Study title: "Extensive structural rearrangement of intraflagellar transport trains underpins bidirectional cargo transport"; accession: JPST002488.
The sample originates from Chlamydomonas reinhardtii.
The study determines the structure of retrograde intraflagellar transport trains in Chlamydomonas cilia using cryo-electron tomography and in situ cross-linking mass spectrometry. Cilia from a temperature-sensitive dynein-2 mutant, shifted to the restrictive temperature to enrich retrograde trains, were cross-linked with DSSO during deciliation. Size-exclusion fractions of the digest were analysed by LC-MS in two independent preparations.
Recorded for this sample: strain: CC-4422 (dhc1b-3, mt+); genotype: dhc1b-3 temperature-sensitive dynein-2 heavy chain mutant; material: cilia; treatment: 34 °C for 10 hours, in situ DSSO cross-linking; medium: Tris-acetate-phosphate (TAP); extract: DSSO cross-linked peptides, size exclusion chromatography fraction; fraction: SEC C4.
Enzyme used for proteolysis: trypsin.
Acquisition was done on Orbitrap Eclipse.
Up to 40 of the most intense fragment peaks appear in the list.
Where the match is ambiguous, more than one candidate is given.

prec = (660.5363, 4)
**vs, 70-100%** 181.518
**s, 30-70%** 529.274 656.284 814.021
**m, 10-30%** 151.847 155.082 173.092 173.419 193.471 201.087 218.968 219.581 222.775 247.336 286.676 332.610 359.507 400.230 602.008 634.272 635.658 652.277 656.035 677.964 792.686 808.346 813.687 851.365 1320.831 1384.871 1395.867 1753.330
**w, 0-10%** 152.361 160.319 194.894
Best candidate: AEC[+57.0215]YADGPKPYHGTGGSM[+15.9949]NTEQPR [60%]
Precursor neutral mass: 2638.116 Da
Identified fragments: 173.092 (a2), 201.087 (b2), 400.230 (y3), 529.274 (y4), 656.035 (prec-H2O⁴⁺), 656.284 (prec-NH3⁴⁺), 813.687 (y22³⁺), 814.021 (y22³⁺+i)